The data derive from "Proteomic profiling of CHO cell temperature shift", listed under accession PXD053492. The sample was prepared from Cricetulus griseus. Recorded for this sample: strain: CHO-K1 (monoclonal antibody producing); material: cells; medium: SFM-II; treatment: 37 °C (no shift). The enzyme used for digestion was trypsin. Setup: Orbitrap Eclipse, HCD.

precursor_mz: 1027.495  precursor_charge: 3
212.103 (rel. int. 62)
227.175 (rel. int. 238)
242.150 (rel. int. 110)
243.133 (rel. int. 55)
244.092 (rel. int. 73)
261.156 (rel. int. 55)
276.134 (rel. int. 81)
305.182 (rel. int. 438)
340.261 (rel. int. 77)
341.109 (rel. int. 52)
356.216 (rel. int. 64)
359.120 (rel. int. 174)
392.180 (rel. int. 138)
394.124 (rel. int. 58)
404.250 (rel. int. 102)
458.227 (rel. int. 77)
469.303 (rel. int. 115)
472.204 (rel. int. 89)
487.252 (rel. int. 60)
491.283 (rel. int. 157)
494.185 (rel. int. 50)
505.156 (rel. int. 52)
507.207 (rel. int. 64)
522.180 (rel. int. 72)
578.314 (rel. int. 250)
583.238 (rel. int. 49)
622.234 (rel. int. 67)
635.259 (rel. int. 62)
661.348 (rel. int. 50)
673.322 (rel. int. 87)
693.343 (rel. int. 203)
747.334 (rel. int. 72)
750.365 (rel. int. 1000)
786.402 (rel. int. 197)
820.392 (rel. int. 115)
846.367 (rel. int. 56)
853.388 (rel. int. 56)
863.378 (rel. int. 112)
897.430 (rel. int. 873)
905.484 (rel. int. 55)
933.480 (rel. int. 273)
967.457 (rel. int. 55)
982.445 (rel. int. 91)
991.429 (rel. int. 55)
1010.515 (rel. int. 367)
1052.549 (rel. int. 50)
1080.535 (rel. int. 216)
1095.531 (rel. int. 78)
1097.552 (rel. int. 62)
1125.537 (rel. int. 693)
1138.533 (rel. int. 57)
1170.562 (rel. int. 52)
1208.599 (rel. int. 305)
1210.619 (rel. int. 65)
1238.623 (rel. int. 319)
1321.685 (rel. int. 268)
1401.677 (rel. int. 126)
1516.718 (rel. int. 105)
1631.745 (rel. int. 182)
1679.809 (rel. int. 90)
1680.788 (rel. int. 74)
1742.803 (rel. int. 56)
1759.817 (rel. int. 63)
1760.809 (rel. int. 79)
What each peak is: {"y3 +TGK": 305.182, "y4 +V": 404.250, "y5 +S": 491.283, "y6 +S": 578.314, "y7 +D": 693.343, "y8 +G": 750.365, "y9 +F": 897.430, "y10 +L": 1010.515, "y11 +D": 1125.537, "y12 +L": 1238.623, "y13 +Y": 1401.677, "y14 +D": 1516.718, "y15 +D": 1631.745, "y16 +Q": 1759.817, "b2 +IL": 227.175, "b3 +L": 340.261, "b4 +E": 469.303, "b7 +MGE": 786.402, "b8 +F": 933.480, "b9 +F": 1080.535, "b10 +Q": 1208.599, "b11 +I": 1321.685, "b14 +QDD": 1679.809, "a8": 905.484, "a9": 1052.549, "int(QI)": 242.150, "int(LE)": 243.133, "int(QD)": 244.092, "int(FQ)": 276.134, "int(LLE)": 356.216, "int(QDD)": 359.120, "int(DYL)": 392.180, "int(DDY)": 394.124, "int(IQDD)": 472.204, "int(DDYL)": 507.207, "int(QDDY)": 522.180, "y16 M+1": 1760.809}
Possible peptides:
#1 ILLEMGEFFQIQDDYLDLFGDSSVTGK [99%]
Calculated mass: 3079.4736 Da; Explained intensity: 81%; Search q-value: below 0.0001; Protein's organism: Cricetulus griseus; Neutral mass: 3079.463 Da